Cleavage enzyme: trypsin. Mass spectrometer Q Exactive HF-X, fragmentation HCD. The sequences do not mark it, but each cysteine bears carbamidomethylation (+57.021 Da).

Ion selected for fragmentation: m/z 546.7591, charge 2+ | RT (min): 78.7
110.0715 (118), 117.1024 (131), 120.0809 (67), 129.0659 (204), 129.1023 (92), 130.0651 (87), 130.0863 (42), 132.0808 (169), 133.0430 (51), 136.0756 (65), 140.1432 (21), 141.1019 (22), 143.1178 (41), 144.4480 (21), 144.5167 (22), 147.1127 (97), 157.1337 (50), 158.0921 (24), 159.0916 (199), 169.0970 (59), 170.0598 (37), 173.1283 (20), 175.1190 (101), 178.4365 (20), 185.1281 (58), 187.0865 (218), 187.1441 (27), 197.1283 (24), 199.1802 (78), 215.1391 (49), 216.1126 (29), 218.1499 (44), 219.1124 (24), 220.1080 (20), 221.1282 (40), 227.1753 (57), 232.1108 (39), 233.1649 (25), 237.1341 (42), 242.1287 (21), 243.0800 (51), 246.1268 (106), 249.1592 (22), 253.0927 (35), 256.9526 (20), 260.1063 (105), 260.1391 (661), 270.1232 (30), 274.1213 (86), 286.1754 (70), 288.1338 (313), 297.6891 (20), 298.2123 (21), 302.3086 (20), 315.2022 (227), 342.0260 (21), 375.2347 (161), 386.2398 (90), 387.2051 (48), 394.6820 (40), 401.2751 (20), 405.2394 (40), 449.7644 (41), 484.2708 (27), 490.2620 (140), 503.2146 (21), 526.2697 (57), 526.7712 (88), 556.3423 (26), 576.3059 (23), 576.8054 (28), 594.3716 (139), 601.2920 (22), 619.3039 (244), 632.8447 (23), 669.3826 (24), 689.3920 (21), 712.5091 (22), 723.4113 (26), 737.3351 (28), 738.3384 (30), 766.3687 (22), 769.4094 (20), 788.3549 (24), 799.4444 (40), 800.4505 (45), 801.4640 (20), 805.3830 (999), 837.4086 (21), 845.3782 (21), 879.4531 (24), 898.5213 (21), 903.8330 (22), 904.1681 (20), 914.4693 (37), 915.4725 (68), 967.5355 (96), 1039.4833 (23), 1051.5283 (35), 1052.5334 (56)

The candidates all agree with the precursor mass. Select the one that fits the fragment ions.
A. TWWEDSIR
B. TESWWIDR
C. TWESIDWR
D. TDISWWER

Option A: TWWEDSIR. For the b and y ions, the match counts are 6 for A, 1 for B, 3 for C and 1 for D.

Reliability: 0.99
Fragment assignments:
* 158.09 = y(1)-NH3
* 159.09 = Imm-W
* 175.12 = y(1)
* 260.14 = a(2)
* 270.12 = b(2)-H2O
* 288.13 = b(2)
* 375.23 = y(3)
* 394.68 = y(6)-NH3^2+
* 490.26 = y(4)
* 601.29 = y(5)-H2O
* 619.30 = y(5)
* 788.35 = y(6)-NH3
* 805.38 = y(6)